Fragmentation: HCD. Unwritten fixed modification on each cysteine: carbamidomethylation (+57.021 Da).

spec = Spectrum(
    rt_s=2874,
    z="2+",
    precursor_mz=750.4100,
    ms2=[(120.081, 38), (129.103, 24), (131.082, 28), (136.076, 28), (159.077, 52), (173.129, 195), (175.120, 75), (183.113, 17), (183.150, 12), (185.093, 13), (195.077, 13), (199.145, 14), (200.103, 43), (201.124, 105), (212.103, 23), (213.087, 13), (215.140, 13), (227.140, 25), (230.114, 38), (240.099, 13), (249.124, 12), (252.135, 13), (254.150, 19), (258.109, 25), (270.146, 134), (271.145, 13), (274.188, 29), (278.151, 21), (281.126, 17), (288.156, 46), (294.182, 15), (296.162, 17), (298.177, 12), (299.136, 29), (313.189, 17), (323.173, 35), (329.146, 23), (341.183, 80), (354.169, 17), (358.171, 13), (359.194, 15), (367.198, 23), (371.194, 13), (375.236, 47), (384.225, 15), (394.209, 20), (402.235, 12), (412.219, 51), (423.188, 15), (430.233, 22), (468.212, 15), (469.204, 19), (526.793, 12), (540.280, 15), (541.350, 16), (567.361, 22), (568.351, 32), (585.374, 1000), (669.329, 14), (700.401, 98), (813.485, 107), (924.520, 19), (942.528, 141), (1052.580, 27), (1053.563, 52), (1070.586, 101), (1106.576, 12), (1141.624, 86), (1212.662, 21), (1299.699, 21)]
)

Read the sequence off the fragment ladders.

The precursor at m/z 750.4100, charge 2+, has a neutral mass of 1498.805 Da.

Beginning at water plus a proton (19.018), read the y ions from the C-terminus:
y1 175.120: +156.102 = R
y2 274.188: +99.068 = V
y3 375.236: +101.048 = T
y5 585.374: +210.138 = maybe L/I + P; order not shown
y6 700.401: +115.027 = D
y7 813.485: +113.084 = L/I
y8 942.528: +129.043 = E
y9 1070.586: +128.058 = Q
y10 1141.624: +71.038 = A
y11 1212.662: +71.038 = A
y12 1299.699: +87.037 = S
Between the last y ion and the whole peptide (MH+): 200.11 = maybe L/I + S, or T + V; order not shown

b series read N-terminus first; origin at a proton (1.007):
b2 201.124: +200.117 = maybe L/I + S, or T + V; order not shown
b3 288.156: +87.032 = S
b4 359.194: +71.038 = A
b5 430.233: +71.039 = A

So far the sequence reads [gap 200.117]SAAQELD[gap 210.138]TVR, with masses in place of the unread parts. I and L are not distinguished.

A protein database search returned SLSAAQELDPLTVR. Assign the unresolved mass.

SL weighs 200.116, for the gap of 200.117.
PL weighs 210.137, for the gap of 210.138.
The peptide's calculated mass is 1498.799 Da.

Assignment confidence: secure, 99%
Peak identities: SA-CO internal at 131.082; SA internal at 159.077; a2 at 173.129; y1 at 175.120; b2-H2O at 183.113; DP-CO internal at 185.093; AQ internal at 200.103; b2 at 201.124; SAA-H2O internal at 212.103; DP internal at 213.087; LT internal at 215.140; SAA internal at 230.114; QE-H2O internal at 240.099; QE internal at 258.109; b3-H2O at 270.146; y2 at 274.188; b3 at 288.156; AQE internal at 329.146; b4-H2O at 341.183; SAAQ internal at 358.171; b4 at 359.194; QEL internal at 371.194; y3 at 375.236; a5 at 402.235; b5-H2O at 412.219; b5 at 430.233; y9-H2O++ at 526.793; b6-H2O at 540.280; y5-H2O at 567.361; y5-NH3 at 568.351; y5 at 585.374; y6 at 700.401; y7 at 813.485; y8-H2O at 924.520; y8 at 942.528; y9-H2O at 1052.580; y9-NH3 at 1053.563; y9 at 1070.586; y10 at 1141.624; y11 at 1212.662; y12 at 1299.699